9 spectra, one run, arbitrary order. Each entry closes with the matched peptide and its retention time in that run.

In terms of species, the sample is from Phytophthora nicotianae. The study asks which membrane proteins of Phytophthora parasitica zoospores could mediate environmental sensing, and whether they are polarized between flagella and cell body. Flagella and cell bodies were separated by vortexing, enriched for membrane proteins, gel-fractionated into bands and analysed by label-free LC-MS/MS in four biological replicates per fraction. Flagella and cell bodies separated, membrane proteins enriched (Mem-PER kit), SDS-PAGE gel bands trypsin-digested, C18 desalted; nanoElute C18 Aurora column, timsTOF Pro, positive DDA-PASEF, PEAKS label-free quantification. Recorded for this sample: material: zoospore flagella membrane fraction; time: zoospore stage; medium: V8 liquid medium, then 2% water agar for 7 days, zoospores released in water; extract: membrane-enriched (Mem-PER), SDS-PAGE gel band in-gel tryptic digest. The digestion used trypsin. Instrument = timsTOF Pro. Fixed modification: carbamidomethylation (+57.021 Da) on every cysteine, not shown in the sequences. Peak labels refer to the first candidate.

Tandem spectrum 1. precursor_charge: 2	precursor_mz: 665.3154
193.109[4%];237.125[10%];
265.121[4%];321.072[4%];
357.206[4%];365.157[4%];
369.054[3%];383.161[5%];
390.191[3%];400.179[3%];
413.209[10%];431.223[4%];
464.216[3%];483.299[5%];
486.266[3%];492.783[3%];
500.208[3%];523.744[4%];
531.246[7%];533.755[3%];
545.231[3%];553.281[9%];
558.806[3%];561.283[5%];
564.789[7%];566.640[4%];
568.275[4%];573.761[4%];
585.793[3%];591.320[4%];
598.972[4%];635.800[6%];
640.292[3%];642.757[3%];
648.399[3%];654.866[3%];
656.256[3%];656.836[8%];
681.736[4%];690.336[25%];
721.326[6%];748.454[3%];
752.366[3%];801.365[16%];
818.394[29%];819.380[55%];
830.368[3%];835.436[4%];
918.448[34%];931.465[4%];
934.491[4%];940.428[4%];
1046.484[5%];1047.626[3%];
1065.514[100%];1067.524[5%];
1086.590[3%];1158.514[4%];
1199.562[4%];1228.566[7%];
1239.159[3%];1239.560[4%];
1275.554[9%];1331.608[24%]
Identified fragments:
y5 561.283
y6 690.336
y7 819.380
y8 918.448
y9 1065.514
y10 1228.566
b2 265.121
b5 640.292
y7-H2O 801.365
a2 237.125
Call: TYFVEEVADEK [99%]
RT (min): 25.3

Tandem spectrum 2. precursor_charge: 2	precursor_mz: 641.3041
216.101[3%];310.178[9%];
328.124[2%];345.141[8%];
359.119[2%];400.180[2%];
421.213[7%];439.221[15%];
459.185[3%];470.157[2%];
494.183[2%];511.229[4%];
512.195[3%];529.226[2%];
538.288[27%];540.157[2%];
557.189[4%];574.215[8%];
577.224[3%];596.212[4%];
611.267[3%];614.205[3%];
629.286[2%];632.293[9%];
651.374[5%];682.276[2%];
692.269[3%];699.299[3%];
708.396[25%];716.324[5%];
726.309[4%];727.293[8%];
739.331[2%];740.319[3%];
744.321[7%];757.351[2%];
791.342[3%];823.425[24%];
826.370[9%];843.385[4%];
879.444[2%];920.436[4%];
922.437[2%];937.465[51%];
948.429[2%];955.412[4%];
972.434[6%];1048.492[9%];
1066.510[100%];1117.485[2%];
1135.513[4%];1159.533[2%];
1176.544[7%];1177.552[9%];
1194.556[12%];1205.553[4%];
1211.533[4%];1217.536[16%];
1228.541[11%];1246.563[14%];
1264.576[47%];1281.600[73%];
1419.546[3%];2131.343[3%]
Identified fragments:
y2 310.178
y3 439.221
y4 538.288
y5 651.374
y6 708.396
y7 823.425
y8 937.465
y9 1066.510
y10 1194.556
b2 216.101
b3 345.141
b4 459.185
b5 574.215
b7 744.321
b8 843.385
b9 972.434
y3-H2O 421.213
y8-NH3 920.436
y9-H2O 1048.492
y10-H2O 1176.544
y10-NH3 1177.552
b5-NH3 557.189
b6-NH3 614.205
b7-H2O 726.309
b7-NH3 727.293
b8-NH3 826.370
b9-NH3 955.412
b10-H2O 1117.485
a7 716.324
prec-H2O 2+ 632.293
prec 1281.600
internal END 359.119
Call: SQENDGIVEYK [99%]
RT (min): 13.0

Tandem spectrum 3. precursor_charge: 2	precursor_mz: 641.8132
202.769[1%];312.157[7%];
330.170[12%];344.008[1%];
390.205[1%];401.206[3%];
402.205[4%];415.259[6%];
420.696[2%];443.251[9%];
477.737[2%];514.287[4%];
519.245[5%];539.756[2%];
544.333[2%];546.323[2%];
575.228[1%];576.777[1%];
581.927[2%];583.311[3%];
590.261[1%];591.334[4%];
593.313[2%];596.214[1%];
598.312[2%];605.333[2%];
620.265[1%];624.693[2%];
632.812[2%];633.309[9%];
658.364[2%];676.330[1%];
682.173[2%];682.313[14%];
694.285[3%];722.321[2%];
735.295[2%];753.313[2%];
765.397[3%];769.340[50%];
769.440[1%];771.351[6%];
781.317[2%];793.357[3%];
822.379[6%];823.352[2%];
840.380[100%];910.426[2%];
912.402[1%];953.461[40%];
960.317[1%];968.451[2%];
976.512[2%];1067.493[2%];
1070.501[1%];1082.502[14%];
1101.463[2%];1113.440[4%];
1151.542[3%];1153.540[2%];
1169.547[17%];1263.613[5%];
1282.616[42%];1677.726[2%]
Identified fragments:
y3 390.205
y4 519.245
y5 682.313
y6 769.340
y7 840.380
y7 2+ 420.696
y8 953.461
y9 1082.502
y10 1169.547
b3 330.170
b4 443.251
b5 514.287
y7-H2O 822.379
y7-NH3 823.352
y10-H2O 1151.542
b3-H2O 312.157
b6-H2O 583.311
a4 415.259
prec-H2O 2+ 632.812
prec-NH3 2+ 633.309
internal SEIA 401.206
Call: LSEIASYEDQK [99%]
RT (min): 15.0

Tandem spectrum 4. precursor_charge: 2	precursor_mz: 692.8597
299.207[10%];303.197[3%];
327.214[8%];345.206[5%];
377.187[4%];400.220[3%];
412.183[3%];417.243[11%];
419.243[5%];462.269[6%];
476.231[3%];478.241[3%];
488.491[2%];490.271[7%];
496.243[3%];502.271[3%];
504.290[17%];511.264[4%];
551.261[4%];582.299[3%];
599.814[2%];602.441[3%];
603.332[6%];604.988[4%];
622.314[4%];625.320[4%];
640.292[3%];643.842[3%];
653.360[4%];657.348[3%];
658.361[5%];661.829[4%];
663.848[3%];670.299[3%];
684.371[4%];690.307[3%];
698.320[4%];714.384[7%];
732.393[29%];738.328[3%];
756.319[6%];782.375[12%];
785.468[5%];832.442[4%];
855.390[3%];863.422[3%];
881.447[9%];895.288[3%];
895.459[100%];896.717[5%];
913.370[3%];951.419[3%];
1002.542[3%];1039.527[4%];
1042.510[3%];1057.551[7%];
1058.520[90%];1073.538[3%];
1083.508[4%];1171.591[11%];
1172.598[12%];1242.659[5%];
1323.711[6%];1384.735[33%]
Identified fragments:
y3 303.197
y4 417.243
y5 504.290
y7 732.393
y8 895.459
y9 1058.520
y10 1171.591
y11 1242.659
y12 2+ 657.348
b5 490.271
b7 782.375
b8 881.447
y4-NH3 400.220
y7-H2O 714.384
b8-H2O 863.422
y10 isotope 1172.598
Call: AAALYYEVSNVGK [99%]
RT (min): 25.6

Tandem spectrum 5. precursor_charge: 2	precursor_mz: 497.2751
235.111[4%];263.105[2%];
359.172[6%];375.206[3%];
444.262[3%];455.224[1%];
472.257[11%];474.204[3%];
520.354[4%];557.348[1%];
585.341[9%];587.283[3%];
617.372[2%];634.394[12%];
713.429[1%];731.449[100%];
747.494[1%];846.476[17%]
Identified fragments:
y4 520.354
y5 634.394
y6 731.449
y7 846.476
b2 263.105
b4 474.204
y5-NH3 617.372
a2 235.111
internal PNF 359.172
internal NFL 375.206
internal PNFL 472.257
internal PNFLI 585.341
Call: FDPNFLIK [99%]
RT (min): 31.8

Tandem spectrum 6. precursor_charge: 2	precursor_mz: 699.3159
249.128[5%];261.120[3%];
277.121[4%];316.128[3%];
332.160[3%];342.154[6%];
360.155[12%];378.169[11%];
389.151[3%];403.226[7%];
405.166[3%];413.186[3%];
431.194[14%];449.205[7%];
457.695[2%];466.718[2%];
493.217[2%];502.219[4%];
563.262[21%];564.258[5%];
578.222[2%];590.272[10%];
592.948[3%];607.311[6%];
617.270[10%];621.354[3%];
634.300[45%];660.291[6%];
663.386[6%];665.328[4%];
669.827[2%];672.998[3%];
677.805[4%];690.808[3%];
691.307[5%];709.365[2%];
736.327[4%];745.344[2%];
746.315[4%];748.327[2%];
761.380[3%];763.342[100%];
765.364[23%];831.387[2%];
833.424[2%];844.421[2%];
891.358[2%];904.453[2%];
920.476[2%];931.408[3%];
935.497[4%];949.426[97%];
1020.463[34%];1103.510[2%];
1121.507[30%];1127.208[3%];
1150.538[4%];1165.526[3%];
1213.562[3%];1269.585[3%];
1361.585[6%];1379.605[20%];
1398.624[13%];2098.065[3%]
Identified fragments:
y3 403.226
y4 563.262
y5 634.300
y6 763.342
y7 949.426
y8 1020.463
y9 1121.507
b2 277.121
b3 378.169
b4 449.205
y7-H2O 931.408
y8-NH3 2+ 502.219
y9-H2O 1103.510
b3-H2O 360.155
b4-H2O 431.194
b5-H2O 617.270
b6-H2O 746.315
a2 249.128
prec-NH3 2+ 690.808
internal WE 316.128
internal CLD 389.151
Call: EFTAWEACLDR [99%]
RT (min): 30.1

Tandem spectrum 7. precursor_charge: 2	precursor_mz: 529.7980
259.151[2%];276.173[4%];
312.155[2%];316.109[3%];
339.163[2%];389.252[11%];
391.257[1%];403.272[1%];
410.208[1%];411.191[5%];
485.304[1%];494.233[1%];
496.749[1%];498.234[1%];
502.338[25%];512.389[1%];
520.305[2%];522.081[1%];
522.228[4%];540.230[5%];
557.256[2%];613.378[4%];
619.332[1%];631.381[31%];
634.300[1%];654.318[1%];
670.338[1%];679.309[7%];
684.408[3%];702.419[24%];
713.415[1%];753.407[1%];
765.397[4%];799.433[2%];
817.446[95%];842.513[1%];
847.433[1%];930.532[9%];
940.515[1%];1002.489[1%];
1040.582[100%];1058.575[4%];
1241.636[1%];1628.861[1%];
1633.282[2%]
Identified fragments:
y3 389.252
y4 502.338
y5 631.381
y6 702.419
y7 817.446
y8 930.532
b5 557.256
b6 670.338
y6-H2O 684.408
y7-H2O 799.433
b4-H2O 410.208
b4-NH3 411.191
b5-NH3 540.230
Call: QIDAEILTR [99%]
RT (min): 23.0

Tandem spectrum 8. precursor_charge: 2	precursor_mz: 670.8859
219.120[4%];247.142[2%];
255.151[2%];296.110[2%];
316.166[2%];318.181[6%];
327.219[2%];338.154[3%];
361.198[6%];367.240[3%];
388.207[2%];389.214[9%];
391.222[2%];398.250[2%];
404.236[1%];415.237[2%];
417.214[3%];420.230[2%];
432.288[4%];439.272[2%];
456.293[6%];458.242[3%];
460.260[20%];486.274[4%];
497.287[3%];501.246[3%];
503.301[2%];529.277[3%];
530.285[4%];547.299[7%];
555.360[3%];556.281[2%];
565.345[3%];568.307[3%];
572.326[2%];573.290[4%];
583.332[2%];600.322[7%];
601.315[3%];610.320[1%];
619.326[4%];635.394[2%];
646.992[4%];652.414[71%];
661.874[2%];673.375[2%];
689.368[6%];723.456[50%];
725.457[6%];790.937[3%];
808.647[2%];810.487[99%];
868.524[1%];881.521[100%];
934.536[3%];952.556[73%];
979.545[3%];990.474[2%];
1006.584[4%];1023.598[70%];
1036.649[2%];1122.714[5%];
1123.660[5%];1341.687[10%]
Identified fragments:
y4 456.293
y5 555.360
y6 652.414
y7 723.456
y8 810.487
y9 881.521
y10 952.556
y11 1023.598
b3 318.181
b4 389.214
b5 460.260
b8 689.368
y4-NH3 439.272
y6-NH3 635.394
y10-H2O 934.536
y11-NH3 1006.584
y11-H2O 2+ 503.301
b7-H2O 600.322
prec-H2O 2+ 661.874
internal FV 247.142
Call: AFVAAASAPVAPIR [99%]
RT (min): 27.1

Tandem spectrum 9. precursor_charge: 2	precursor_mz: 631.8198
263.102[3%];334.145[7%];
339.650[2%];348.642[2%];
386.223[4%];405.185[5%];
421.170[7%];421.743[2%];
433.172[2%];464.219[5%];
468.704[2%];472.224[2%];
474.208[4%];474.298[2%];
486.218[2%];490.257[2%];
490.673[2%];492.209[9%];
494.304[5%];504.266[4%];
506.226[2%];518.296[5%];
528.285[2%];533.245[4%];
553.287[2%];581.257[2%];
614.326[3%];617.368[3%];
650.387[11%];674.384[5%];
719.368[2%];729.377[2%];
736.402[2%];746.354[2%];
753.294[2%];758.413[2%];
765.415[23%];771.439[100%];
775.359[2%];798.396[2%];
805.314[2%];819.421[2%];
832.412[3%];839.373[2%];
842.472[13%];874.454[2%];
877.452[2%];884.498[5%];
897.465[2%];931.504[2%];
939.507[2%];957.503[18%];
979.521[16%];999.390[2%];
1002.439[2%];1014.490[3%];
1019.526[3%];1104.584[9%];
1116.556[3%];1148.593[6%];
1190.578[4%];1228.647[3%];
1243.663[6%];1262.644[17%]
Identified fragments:
y4 518.296
y5 617.368
y6 674.384
y7 771.439
y7 2+ 386.223
y8 842.472
y8 2+ 421.743
y9 957.503
y10 1104.584
b4 421.170
b5 492.209
y9-H2O 939.507
a5 464.219
prec 1262.644
internal FD 263.102
Call: SAFDAPGVTLER [99%]
RT (min): 26.1